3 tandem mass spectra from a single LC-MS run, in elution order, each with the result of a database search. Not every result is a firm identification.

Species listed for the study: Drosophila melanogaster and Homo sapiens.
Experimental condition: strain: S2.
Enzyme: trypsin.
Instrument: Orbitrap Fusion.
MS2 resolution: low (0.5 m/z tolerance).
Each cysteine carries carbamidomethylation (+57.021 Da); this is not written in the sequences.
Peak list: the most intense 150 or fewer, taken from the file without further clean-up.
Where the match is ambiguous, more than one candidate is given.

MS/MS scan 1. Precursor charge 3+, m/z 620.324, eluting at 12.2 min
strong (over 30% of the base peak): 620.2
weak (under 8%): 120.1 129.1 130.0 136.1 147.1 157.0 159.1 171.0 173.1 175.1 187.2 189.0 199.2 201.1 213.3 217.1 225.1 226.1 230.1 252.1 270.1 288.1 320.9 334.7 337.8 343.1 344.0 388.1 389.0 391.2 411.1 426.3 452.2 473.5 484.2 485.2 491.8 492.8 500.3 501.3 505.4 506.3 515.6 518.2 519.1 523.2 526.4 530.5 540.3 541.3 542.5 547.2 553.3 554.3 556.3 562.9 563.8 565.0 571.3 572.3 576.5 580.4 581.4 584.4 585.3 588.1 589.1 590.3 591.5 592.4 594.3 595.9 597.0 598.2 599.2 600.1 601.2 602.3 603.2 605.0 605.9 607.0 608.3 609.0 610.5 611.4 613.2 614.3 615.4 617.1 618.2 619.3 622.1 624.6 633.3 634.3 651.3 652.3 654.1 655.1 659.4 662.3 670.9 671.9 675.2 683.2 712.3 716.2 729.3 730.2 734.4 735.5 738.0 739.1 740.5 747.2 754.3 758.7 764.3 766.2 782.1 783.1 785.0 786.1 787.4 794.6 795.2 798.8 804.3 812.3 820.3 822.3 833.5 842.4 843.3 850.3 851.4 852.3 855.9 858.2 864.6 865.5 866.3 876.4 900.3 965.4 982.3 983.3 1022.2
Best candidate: RIRIELSNENDQQSR as its M+1 isotope 0.99
PTMs: none; Chemical formula: C74H128N28O28; Matched intensity: 15%; Backbone bonds with an ion: 9 of 14; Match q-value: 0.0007; Precursor neutral mass: 1857.950 Da (M+1 peak); Order not shown by the fragments: I2-R3, I4-E5, L6-N8
Explained peaks:
a1	129.1
y1	175.1
b2-H2O	252.1
b5++	334.7
b3	426.3
b8++	491.8
y4	518.2
y4 13C	519.1
b9++	556.3
y10++	595.9
precursor-H2O+++	614.3
y5	633.3
b11++	670.9
y6-H2O	729.3
y6	747.2
b13++	798.8
y14++	851.4
y7	876.4

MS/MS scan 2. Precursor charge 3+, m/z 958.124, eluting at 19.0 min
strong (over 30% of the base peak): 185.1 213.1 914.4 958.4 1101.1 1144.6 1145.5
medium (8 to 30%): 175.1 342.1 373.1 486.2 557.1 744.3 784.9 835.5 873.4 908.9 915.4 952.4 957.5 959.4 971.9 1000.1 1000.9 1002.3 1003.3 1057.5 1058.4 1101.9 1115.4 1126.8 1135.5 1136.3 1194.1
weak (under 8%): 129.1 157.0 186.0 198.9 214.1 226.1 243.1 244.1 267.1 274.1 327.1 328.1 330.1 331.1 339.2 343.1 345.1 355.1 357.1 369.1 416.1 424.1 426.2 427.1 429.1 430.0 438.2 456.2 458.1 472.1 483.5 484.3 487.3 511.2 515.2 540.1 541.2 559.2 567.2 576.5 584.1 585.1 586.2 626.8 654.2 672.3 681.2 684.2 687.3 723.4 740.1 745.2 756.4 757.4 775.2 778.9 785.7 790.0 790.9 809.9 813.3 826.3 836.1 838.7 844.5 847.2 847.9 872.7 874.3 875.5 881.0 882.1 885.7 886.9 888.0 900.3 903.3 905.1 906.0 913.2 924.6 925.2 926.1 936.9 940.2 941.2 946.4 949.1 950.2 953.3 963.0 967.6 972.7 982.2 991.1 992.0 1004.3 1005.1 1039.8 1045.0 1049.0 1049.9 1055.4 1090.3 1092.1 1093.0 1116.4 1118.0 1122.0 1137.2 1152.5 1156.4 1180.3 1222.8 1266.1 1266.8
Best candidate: VLESGVSSN[Deamidated]GNGTTGSGDHIEEGTAVQLR 0.60; or VLESGVSSNGN[Deamidated]GTTGSGDHIEEGTAVQLR 0.40
Same sequence; the site is what is uncertain.
Precursor neutral mass: 2871.350 Da
Explained peaks for the first candidate:
y1	175.1
a2	185.1
b2	213.1
b3	342.1
y3	416.1
b4	429.1
b5	486.2
b5 13C	487.3
b7	672.3
y6	687.3
y7 or b17-H2O++	744.3
y15++	784.9
y16++	835.5
y8	873.4
y18++	914.4
precursor-H2O+++	952.4
y19++	971.9
y20++	1000.1
b21++	1000.9
y21++	1057.5
y22++	1101.1
y23++	1144.6
y24++	1194.1

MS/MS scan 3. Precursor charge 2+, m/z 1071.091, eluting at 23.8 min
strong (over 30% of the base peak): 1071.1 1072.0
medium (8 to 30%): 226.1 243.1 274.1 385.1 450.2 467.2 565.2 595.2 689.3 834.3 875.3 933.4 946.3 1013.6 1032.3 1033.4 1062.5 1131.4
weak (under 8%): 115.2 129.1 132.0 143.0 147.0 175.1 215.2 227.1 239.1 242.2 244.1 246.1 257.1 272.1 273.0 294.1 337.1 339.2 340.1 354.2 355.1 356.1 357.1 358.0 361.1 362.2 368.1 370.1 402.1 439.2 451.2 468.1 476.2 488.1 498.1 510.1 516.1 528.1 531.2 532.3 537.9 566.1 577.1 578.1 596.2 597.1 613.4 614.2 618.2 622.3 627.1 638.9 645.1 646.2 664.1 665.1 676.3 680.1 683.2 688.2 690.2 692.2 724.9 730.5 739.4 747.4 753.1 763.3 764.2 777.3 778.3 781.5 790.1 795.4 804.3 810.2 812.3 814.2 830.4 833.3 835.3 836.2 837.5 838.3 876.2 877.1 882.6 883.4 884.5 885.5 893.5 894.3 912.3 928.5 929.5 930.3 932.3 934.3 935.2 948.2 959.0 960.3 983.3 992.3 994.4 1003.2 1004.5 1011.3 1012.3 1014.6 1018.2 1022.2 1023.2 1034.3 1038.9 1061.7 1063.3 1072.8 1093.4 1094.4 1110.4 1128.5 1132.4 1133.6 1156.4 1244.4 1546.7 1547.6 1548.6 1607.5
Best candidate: PQLQKPAPAFAGTAVVN[Deamidated]GVFK 0.90
PTMs: deamidation on N17; Chemical formula: C100H157N25O27; Matched intensity: 22%; Backbone bonds with an ion: 13 of 20; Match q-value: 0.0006; Precursor neutral mass: 2140.167 Da; Order not shown by the fragments: P1-Q2, A7-F10, G12-T13, A14-V15, G18-V19
Explained peaks:
y1-H2O	129.1
y1	147.0
b2	226.1
y2	294.1
b3	339.2
a4	439.2
y4	450.2
y4 13C	451.2
b4	467.2
b4 13C	468.1
y5	565.2
y5 13C	566.1
b5-H2O	577.1
b5-H2O 13C	578.1
b5	595.2
b5 13C	596.2
y6	664.1
b6	692.2
y8	834.3
y8 13C	835.3
y10	992.3
y11	1063.3
y16	1546.7
y16 13C	1547.6